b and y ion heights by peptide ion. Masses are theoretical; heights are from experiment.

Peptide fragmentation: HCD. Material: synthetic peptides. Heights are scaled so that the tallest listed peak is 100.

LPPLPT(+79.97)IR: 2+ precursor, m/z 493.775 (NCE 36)
175.119 → 83 "y1"
211.144 → 100 "b2"
288.203 → 100 "y2"
308.197 → 39 "b3"
388.707 → 8 "y6²⁺"
437.233 → 33 "y7²⁺"
566.270 → 22 "y4"
776.407 → 58 "y6"

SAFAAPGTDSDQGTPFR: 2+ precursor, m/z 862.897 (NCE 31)
159.076 → 5 "b2"
175.119 → 4 "y1"
306.145 → 36 "b3"
377.182 → 23 "b4"
419.240 → 13 "y3"
448.219 → 8 "b5"
520.288 → 2 "y4"
577.309 → 7 "y5"
639.291 → 36 "y12²⁺"
674.810 → 6 "y13²⁺"
705.368 → 22 "y6"
820.395 → 3 "y7"
907.427 → 15 "y8"
1022.454 → 6 "y9"
1123.501 → 5 "y10"
1180.523 → 11 "y11"
1277.576 → 100 "y12"
1348.613 → 10 "y13"
1419.650 → 4 "y14"

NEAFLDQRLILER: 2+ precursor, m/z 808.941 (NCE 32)
175.119 → 33 "y1"
244.093 → 20 "b2"
304.162 → 3 "y2"
315.130 → 22 "b3"
417.246 → 7 "y3"
462.198 → 7 "b4"
464.290 → 100 "y7²⁺"
521.804 → 6 "y8²⁺"
643.414 → 7 "y5"
651.880 → 6 "y10²⁺"
687.399 → 36 "y11²⁺"
927.573 → 6 "y7"
974.469 → 4 "b8"
1200.637 → 5 "b10"
1313.721 → 4 "b11"
1442.764 → 21 "b12"

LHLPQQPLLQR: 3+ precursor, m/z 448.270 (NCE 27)
175.119 → 5 "y1"
208.634 → 1 "y3²⁺"
231.147 → 2 "b4²⁺"
251.150 → 12 "b2"
295.176 → 27 "b5²⁺"
303.178 → 8 "y2"
313.703 → 24 "y5²⁺"
359.206 → 6 "b6²⁺"
364.234 → 39 "b3"
407.732 → 2 "b7²⁺"
416.262 → 31 "y3"
529.346 → 15 "y4"
589.346 → 24 "b5"
626.398 → 100 "y5"
717.404 → 12 "b6"
754.457 → 4 "y6"

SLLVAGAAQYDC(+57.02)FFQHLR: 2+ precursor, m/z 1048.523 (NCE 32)
175.119 → 14 "y1"
201.123 → 75 "b2"
288.203 → 12 "y2"
314.207 → 100 "b3"
413.276 → 22 "b4"
425.262 → 25 "y3"
484.313 → 8 "b5"
541.334 → 5 "b6"
553.320 → 15 "y4"
612.372 → 10 "b7"
643.293 → 2 "y9²⁺"
683.409 → 4 "b8"
700.389 → 14 "y5"
707.322 → 1 "y10²⁺"
742.841 → 5 "y11²⁺"
778.359 → 3 "y12²⁺"
806.870 → 10 "y13²⁺"
811.467 → 2 "b9"
842.388 → 10 "y14²⁺"
847.457 → 9 "y6"
891.923 → 8 "y15²⁺"
948.465 → 4 "y16²⁺"
1007.488 → 37 "y7"
1122.515 → 25 "y8"
1285.578 → 37 "y9"
1413.637 → 28 "y10"
1484.674 → 37 "y11"
1555.711 → 12 "y12"
1612.733 → 46 "y13"
1683.770 → 37 "y14"
1782.838 → 8 "y15"
1895.922 → 1 "y16"

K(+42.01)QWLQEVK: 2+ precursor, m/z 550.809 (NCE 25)
147.113 → 18 "y1"
246.181 → 17 "y2"
299.171 → 55 "b2"
375.224 → 9 "y3"
428.222 → 3 "b6²⁺"
485.251 → 17 "b3"
503.282 → 14 "y4"
598.335 → 8 "b4"
616.366 → 21 "y5"
726.393 → 5 "b5"
802.446 → 100 "y6"
855.436 → 12 "b6"
930.504 → 13 "y7"
954.504 → 8 "b7"

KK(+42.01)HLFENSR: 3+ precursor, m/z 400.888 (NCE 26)
175.119 → 7 "y1"
218.637 → 14 "b3²⁺"
262.151 → 8 "y2"
275.179 → 11 "b4²⁺"
299.208 → 8 "b2"
326.656 → 9 "y5²⁺"
348.713 → 10 "b5²⁺"
376.194 → 45 "y3"
383.198 → 5 "y6²⁺"
413.235 → 7 "b6²⁺"
436.267 → 81 "b3"
451.728 → 5 "y7²⁺"
470.256 → 1 "b7²⁺"
505.237 → 100 "y4"
536.780 → 12 "y8²⁺"
549.351 → 26 "b4"
652.305 → 84 "y5"
696.419 → 2 "b5"
765.389 → 10 "y6"

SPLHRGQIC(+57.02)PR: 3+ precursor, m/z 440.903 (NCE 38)
175.119 → 6 "y1"
185.092 → 10 "b2"
272.172 → 11 "y2"
432.202 → 10 "y3"
443.737 → 15 "y7²⁺"
512.267 → 95 "y8²⁺"
545.286 → 7 "y4"
568.809 → 100 "y9²⁺"
573.795 → 4 "b10²⁺"
617.335 → 16 "y10²⁺"
673.345 → 3 "y5"
730.366 → 26 "y6"

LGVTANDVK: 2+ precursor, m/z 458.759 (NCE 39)
147.113 → 52 "y1"
171.113 → 66 "b2"
246.181 → 95 "y2"
270.181 → 5 "b3"
361.208 → 36 "y3"
475.251 → 42 "y4"
546.288 → 47 "y5"
647.336 → 100 "y6"
746.404 → 15 "y7"
803.426 → 57 "y8"

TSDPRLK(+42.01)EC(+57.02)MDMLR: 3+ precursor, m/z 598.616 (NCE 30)
175.119 → 3 "y1"
189.087 → 8 "b2"
288.203 → 1 "y2"
304.114 → 2 "b3"
419.243 → 5 "y3"
534.270 → 6 "y4"
665.311 → 5 "y5"
697.341 → 1 "y10²⁺"
745.867 → 100 "y11²⁺"
803.381 → 5 "y12²⁺"
825.342 → 4 "y6"
840.457 → 1 "b7"
846.897 → 6 "y13²⁺"
954.384 → 3 "y7"

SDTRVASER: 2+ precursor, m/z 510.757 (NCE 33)
175.119 → 9 "y1"
203.066 → 1 "b2"
391.194 → 1 "y3"
409.728 → 100 "y7²⁺"
462.231 → 3 "y4"
561.299 → 4 "y5"
630.321 → 1 "b6"
717.353 → 1 "b7"
846.395 → 3 "b8"

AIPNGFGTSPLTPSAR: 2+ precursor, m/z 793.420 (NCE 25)
185.128 → 1 "b2"
430.241 → 8 "y4"
531.289 → 2 "y5"
600.314 → 2 "b6"
701.360 → 100 "y14²⁺"
741.425 → 8 "y7"
828.457 → 4 "y8"
929.505 → 2 "y9"
986.527 → 7 "y10"
1133.595 → 2 "y11"
1190.616 → 3 "y12"
1401.712 → 3 "y14"

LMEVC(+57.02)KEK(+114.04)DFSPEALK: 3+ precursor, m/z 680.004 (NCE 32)
147.113 → 35 "y1"
245.132 → 49 "b2"
260.197 → 27 "y2"
331.234 → 31 "y3"
374.174 → 30 "b3"
460.277 → 4 "y4"
473.243 → 5 "b4"
557.329 → 59 "y5"
644.361 → 35 "y6"
703.370 → 36 "y11²⁺"
761.368 → 4 "b6"
783.385 → 86 "y12²⁺"
791.430 → 38 "y7"
832.919 → 55 "y13²⁺"
890.411 → 6 "b7"
897.441 → 100 "y14²⁺"
906.457 → 41 "y8"
962.961 → 57 "y15²⁺"
1148.595 → 21 "y9"
1277.637 → 28 "y10"
1405.732 → 12 "y11"
1565.763 → 6 "y12"